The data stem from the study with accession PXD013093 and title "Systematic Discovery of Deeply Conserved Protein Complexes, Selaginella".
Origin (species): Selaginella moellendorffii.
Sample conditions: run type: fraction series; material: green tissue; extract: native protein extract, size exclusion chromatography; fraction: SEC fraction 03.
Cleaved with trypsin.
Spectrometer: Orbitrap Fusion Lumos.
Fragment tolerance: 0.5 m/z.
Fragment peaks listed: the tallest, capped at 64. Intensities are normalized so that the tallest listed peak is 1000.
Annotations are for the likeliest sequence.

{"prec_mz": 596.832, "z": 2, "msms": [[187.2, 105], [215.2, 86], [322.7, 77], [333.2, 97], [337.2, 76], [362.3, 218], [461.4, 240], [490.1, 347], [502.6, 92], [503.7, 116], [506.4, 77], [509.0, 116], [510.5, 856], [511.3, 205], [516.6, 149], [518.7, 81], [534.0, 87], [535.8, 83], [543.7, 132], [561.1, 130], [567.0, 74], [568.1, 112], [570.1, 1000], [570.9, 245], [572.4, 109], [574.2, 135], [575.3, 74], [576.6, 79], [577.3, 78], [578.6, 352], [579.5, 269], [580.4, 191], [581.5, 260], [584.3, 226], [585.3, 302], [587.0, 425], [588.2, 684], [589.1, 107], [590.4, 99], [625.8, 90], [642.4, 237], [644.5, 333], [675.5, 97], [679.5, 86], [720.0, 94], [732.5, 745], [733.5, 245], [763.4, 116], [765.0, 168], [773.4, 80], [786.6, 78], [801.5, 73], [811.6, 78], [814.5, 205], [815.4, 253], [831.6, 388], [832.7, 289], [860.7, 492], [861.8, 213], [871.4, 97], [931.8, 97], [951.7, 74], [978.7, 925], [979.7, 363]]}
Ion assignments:
675.5  y6
732.5  y7
831.6  y8
978.7  y9
490.1  y9++
215.2  b2
362.3  b3
461.4  b4
931.8  b9
187.2  a2
814.5  b8-H2O or y8-NH3
588.2  parent-H2O++
979.7  y9 13C
First choice: TLFVGTNVVDK
Conf.: 99%
PTMs: none
Chemical formula: C54H89N13O17
Calculated mass: 1191.6499 Da
Cleavages seen: 5 of 10
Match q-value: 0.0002
Neutral mass: 1191.649 Da